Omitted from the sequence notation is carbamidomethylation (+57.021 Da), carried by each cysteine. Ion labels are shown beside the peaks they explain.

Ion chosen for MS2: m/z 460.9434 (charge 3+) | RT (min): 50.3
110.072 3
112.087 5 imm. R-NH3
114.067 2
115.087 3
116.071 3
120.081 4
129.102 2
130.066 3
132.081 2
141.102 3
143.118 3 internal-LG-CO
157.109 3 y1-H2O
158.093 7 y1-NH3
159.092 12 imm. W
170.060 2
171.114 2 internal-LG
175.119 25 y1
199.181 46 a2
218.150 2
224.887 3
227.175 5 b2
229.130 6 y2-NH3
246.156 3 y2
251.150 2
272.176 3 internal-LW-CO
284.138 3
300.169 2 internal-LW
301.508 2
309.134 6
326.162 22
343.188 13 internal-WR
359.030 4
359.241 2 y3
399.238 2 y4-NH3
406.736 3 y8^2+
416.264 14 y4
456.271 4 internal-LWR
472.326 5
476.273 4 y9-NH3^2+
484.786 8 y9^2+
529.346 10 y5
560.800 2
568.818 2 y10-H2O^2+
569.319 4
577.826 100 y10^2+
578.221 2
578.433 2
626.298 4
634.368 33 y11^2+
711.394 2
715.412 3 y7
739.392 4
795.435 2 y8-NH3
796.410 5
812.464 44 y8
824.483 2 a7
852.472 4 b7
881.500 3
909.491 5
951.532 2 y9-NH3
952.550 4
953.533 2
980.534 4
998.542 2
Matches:
#1 LLWRPGELGLAR | 0.99
Mods: none
Calculated monoisotopic mass: 1379.8038 Da
Precursor error: +3.3 ppm
Cleavages seen: 10 of 11
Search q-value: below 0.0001
Species: Streptomyces peucetius
Precursor neutral mass: 1379.808 Da

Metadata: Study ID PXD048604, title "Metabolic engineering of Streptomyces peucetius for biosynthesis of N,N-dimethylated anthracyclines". The sample comes from Streptomyces peucetius subsp. caesius. Digested with trypsin. Mass spectrometer Q Exactive HF, fragmentation HCD.